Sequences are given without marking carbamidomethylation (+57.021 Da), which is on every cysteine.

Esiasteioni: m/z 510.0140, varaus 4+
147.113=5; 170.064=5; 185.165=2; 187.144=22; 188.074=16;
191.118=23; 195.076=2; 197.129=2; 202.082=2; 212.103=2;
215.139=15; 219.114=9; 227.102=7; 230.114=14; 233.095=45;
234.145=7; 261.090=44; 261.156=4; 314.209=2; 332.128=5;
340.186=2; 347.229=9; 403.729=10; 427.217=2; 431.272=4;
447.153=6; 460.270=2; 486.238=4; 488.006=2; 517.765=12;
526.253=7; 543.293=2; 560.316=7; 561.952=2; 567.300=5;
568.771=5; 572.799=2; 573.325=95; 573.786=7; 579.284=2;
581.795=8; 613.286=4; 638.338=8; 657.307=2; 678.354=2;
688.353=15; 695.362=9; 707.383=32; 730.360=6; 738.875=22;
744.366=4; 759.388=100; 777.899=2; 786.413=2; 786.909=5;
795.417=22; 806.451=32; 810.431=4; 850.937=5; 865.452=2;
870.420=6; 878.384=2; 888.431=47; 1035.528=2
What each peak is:
- a2, 191.118
- y12^2, 738.875
- y13^2, 795.417
- y8^2, 517.765
- y11^2, 695.362
- b2, 219.114
- y10^2, 638.338
- y9^2, 581.795
- y12-NH3^2, 730.360
- y1, 147.113
- y13-NH3^2, 786.909
- y14-NH3^2, 850.937
- y6, 810.431
- y2, 261.156
- b7-H2O, 744.366
- b5-H2O, 543.293
- y13-H2O^2, 786.413
Candidate sequences:
  AFTQLSNLQSHQRQHNK (confidence 99%)
Mods: none | Molecular formula: C86H137N31O27 | Monoisotopic mass: 2036.0300 Da | Intensity explained: 20% | Bond coverage: 10 of 16 | Species: Homo sapiens | Observed mass: 2036.027 Da | Order not fixed by the main ion series: A1-F2, T3-Q4, S10-H11, Q12-H15

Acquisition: The material is from Homo sapiens. Sample conditions: strain: U2OS; treatment: hydroxyurea; time: 24 h; extract: His10-SUMO-2 conjugate purification (denaturing). Proteins were cut into peptides with trypsin. Fragmentation used: HCD.